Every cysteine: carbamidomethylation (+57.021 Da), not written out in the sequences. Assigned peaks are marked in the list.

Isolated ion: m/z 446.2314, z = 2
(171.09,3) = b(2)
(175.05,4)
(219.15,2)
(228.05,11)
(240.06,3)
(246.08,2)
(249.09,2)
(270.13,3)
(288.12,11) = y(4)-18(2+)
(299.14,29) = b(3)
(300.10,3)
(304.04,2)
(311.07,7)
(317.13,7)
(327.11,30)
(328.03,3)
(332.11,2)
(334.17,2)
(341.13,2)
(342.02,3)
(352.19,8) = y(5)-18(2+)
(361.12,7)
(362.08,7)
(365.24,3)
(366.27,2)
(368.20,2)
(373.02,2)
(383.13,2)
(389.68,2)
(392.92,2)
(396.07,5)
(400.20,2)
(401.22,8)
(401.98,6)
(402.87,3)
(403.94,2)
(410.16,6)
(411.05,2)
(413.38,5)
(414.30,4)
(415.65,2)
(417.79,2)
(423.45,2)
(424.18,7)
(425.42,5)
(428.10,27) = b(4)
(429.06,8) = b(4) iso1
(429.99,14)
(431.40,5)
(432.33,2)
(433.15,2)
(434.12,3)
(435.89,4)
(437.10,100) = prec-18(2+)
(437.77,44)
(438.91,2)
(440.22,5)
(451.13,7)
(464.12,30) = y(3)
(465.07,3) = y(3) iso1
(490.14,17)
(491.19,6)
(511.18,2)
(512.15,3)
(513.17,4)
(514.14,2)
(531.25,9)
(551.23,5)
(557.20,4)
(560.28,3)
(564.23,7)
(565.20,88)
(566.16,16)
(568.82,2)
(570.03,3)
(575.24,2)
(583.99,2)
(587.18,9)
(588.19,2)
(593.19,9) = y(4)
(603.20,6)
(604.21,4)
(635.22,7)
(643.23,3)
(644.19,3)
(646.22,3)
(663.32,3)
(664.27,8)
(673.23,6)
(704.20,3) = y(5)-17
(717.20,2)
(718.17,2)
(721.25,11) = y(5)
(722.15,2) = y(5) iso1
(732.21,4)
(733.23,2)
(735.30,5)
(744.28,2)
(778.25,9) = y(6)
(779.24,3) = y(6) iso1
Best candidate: LGQEVW(+31.99)K
Confidence in the match: 90%
Also possible: none close
PTMs: dioxidation on W6
Molecular formula: C40H62N10O13
Precursor error: -1.7 ppm
Explained intensity: 33%
Backbone bonds with an ion: 4 of 6
Protein match: Maltoporin (lamB, Q8X5W7)
Location: 71-77
Protein's organism: Escherichia coli
Stretches of unproven order: V5-K7

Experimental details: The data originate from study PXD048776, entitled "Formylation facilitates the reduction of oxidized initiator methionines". The sample was sourced from Escherichia coli. Enzymatic digestion was performed using trypsin. Spectra were acquired by CID fragmentation. MS2 resolution: low (0.5 m/z tolerance).